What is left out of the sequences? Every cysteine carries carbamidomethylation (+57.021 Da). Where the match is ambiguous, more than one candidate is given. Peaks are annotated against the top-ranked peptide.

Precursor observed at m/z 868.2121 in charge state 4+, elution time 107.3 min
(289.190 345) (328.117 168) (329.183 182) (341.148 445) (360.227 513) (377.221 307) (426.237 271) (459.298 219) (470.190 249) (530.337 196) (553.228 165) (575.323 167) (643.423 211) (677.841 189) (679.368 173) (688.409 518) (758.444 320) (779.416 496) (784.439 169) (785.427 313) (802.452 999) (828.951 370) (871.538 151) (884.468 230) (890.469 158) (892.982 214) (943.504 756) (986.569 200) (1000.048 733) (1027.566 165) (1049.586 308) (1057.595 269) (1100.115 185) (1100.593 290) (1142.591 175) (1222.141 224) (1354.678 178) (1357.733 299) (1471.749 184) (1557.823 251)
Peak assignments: y3 +AAK at 289.190, y4 +A at 360.227, y5 +V at 459.298, y6 +A at 530.337, y7 +L at 643.423, y8 +D at 758.444, y9 +I at 871.538, y10 +D at 986.569, y11 +A at 1057.595, y14 +GDK at 1357.733, y14++ at 679.368, y16 +AE at 1557.823, y16++ at 779.416, y17++ +V at 828.951, y18++ +Q at 892.982, y19++ +T at 943.504, y20++ +I at 1000.048, y21++ +V at 1049.586, y22++ +T at 1100.115, y24++ +DE at 1222.141, b3 +KTF at 377.221, b5 +PT at 575.323, b6 +I at 688.409, b7 +N at 802.452, b9 +PQ at 1027.566, b10 +D at 1142.591, b13 +ETV at 1471.749, y18-NH3++ at 884.468, b7-H2O at 784.439, b7-NH3 at 785.427, b12-H2O at 1354.678, b12-H2O++ at 677.841, int(TIN) at 329.183, int(PQD) at 341.148, int(PTIN) at 426.237, int(PQDE) at 470.190
Best hit: KTFPTINPQDETVITQVAEGDKADIDLAVAAAK [very high, 99%]
Matched intensity: 93%; Protein's organism: Bombyx mori; Precursor neutral mass: 3468.819 Da; Residues whose order the peaks leave open: K1-F3, P4-T5, P8-Q9, A18-E19, G20-K22, A31-K33

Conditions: The sample was prepared from Bombyx mori. Recorded for this sample: material: whole animal; time: egg, freshly laid (white); stage: egg. Enzymatic digestion was performed using trypsin. For these measurements the instrument was Orbitrap Exploris 480 and fragmentation was done by HCD.